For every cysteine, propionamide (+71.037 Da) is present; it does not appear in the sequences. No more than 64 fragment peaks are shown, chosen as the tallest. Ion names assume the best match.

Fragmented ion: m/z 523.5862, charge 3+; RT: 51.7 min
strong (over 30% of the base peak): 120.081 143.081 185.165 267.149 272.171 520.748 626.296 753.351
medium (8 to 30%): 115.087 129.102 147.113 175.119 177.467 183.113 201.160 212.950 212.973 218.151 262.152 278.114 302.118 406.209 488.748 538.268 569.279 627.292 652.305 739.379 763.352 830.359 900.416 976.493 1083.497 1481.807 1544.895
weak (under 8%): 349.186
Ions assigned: 115.09 = a2, 129.10 = y1-H2O, 143.08 = b2, 147.11 = y1, 218.15 = y2, 278.11 = internal-GYG, 302.12 = internal-PGM(ox), 349.19 = y3, 406.21 = y4, 488.75 = y10-CH4SO^2, 520.75 = y10^2, 569.28 = y5, 626.30 = y6, 739.38 = y7, 830.36 = b9, 976.49 = y10-CH4SO
Possible peptides:
- AALDGTPGM(ox)IGYGMAK | near certain, 99%
Monoisotopic mass: 1567.7375 Da
Explained intensity: 37%
Protein match: Dihydropteridine reductase (QDPR, Q3T0Z7)
Residues: 137-152
Neutral mass: 1567.737 Da
Stretches of unproven order: L3-T6, P7-M9

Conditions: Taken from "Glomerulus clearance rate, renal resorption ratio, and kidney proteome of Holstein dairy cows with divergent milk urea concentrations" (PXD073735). The origin of the sample is Bos taurus. Sample conditions: strain: German Holstein; material: kidney cortex and medulla; medium: total mixed ration, 15% crude protein. Proteins were cut into peptides with trypsin. Instrument used: Q Exactive HF.